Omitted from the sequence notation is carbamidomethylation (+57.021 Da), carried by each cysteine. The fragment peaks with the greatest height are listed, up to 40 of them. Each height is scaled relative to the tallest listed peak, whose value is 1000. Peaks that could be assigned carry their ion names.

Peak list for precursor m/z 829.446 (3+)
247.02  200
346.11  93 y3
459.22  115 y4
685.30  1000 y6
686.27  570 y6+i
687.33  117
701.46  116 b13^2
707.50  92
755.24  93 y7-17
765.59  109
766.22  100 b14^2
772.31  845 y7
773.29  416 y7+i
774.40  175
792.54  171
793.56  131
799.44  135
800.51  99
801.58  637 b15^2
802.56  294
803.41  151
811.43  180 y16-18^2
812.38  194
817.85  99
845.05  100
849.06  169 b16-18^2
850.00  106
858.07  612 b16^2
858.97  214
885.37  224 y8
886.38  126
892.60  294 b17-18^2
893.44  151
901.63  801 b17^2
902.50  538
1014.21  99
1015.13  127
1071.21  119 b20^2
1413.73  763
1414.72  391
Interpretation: KVDLFEN[Deamidated]GTIAIVEAISPELGNR
Probability correct: 0.60
Precursor neutral mass: 2485.316 Da

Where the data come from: Cleaved with trypsin. For these spectra the fragmentation method was CID. Fragments were measured at unit resolution, so match them within 0.5 m/z.